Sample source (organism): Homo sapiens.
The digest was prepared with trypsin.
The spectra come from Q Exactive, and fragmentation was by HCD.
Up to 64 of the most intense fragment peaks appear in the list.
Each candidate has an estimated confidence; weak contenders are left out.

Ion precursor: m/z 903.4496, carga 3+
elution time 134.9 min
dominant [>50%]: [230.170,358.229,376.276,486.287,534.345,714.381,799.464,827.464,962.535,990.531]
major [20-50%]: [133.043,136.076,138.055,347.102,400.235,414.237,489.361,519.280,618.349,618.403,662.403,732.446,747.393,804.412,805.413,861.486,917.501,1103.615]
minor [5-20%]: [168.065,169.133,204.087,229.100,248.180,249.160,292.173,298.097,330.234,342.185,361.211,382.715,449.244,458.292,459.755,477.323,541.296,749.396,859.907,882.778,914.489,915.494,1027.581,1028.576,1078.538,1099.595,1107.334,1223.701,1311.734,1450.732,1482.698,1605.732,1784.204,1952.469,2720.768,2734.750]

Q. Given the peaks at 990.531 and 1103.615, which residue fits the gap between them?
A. Gap 113.084: leucine or isoleucine (L/I), residue mass 113.084.

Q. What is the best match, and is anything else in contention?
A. {"[TMT6plex]-QQPMIYIC[Carbamidomethyl]GEC[Carbamidomethyl]HTENEIK[TMT6plex]": "firm"}

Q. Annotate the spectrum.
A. imm C(cam) (133.043); imm Y (136.076); int PM (229.100); whole tag (230.170); int C[Carbamidomethyl]H (298.097); a1 (330.234); int PMI (342.185); int C[Carbamidomethyl]GE (347.102); b1 (358.229); y1 (376.276); a2 (458.292); b2 (486.287); y2 (489.361); y7-H2O++ (541.296); y3 (618.403); b4 (714.381); y4 (732.446); b5 (827.464); y12++ (859.907); y5 (861.486); y6 (962.535); b6 (990.531); y7 (1099.595); b7 (1103.615); y11 (1605.732)
Further peaks fit a co-eluting peptide: [TMT6plex]-MSAVEGIC[Carbamidomethyl]TSESPVIDHQGTK[TMT6plex], charge 3, m/z 902.13; its peaks: y2 (477.323); b3 (519.280); y3 (534.345); b4 (618.349); y4 (662.403); b5 (747.393); y5 (799.464); b6 (804.412); y6 (914.489); b7 (917.501); y7 (1027.581); y9 (1223.701)